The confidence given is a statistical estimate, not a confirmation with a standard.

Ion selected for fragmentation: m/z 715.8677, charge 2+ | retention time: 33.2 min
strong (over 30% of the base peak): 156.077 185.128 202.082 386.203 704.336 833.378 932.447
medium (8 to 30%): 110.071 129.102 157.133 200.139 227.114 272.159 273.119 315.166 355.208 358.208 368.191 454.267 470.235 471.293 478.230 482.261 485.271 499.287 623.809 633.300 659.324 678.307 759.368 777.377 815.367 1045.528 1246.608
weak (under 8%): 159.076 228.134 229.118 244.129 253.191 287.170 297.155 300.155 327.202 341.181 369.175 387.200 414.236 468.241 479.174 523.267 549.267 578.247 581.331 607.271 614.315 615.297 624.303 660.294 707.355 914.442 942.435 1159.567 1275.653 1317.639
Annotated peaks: 156.077 = y1 +H, 227.114 = y2 +A, 355.208 = y3 +K, 470.235 = y4 +D, 633.300 = y5 +Y, 704.336 = y6 +A, 833.378 = y7 +E, 932.447 = y8 +V, 1045.528 = y9 +I, 523.267 = y9 2+, 1159.567 = y10 +N, 1246.608 = y11 +S, 623.809 = y11 2+, 1317.639 = y12 +A, 659.324 = y12 2+, 185.128 = b2 +IA, 272.159 = b3 +S, 386.203 = b4 +N, 499.287 = b5 +I, 1275.653 = b12, 815.367 = y7-H2O, 914.442 = y8-H2O, 368.191 = b4-H2O, 369.175 = b4-NH3, 482.261 = b5-NH3, 581.331 = b6-NH3, 157.133 = a2, 358.208 = a4, 471.293 = a5, 707.355 = precursor-NH3 2+, 159.076 = internal AS, 200.139 = internal KA, 202.082 = internal SN, 228.134 = internal NI, 229.118 = internal VE, 244.129 = internal DK, 273.119 = internal ASN, 297.155 = internal SNI-H2O, 300.155 = internal VEA, 315.166 = internal SNI, 327.202 = internal NIV, 414.236 = internal SNIV, 478.230 = internal AYDK, 479.174 = internal EAYD, 110.071 = immonium H
Likeliest peptide: IASNIVEAYDKAH
Confidence in the match: 99%
Modifications: none
Elemental formula: C63H99N17O21
Monoisotopic mass: 1429.7201 Da
Precursor mass error: +0.5 ppm
Backbone bonds with an ion: 12 of 12
Protein match: Lysyl tRNA synthetase-like protein (FRAAL5690, Q0RDZ4)
Taxon: Frankia alni
Stretches of unproven order: none

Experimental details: Species sampled: Frankia alni. The proteins were cleaved with trypsin. The instrument in this experiment was Q Exactive HF.